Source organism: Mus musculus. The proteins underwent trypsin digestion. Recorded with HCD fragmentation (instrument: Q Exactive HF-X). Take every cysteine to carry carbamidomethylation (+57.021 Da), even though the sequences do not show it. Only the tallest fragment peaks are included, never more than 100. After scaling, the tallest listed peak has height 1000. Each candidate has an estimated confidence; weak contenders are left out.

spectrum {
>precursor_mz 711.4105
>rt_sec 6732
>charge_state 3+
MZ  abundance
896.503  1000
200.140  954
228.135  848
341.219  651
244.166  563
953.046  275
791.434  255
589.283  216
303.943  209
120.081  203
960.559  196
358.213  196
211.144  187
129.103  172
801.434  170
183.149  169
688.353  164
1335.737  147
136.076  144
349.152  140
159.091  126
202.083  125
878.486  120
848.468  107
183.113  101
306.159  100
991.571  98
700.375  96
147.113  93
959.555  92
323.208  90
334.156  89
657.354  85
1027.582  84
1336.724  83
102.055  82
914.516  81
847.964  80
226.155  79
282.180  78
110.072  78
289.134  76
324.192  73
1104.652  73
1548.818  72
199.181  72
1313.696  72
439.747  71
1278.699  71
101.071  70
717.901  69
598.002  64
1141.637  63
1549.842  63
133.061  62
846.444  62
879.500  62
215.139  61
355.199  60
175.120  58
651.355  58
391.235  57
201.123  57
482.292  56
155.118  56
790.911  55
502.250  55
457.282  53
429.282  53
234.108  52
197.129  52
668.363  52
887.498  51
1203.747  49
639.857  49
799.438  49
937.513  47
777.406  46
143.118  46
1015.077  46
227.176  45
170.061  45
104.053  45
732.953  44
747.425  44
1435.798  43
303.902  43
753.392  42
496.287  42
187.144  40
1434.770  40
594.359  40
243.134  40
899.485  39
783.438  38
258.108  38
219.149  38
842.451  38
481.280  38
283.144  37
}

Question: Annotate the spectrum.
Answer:
102.06  imm. E
110.07  imm. H
120.08  imm. F
129.10  y1-18
147.11  y1
183.15  internal LP-28
199.18  internal LL-28
200.14  a2
211.14  internal LP
226.16  y2-18
227.18  internal LL
228.14  b2
244.17  y2
323.21  b3-18
324.19  b3-17
341.22  b3
355.20  y3-18
358.21  internal PLF
457.28  internal PLFV
496.29  b9^2
502.25  y4
589.28  y5
598.00  y16^3
639.86  y11^2
668.36  y12^2
688.35  y6
717.90  y13^2
791.43  y14^2
801.43  y7
847.96  y15^2
848.47  y15^2+i
887.50  y16-18^2
896.50  y16^2
914.52  y8
953.05  y17^2
991.57  b9
1141.64  y10
1278.70  y11
1335.74  y12

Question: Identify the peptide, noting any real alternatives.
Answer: NLLPLFVGHNLLLVSEEPK (confidence 99%)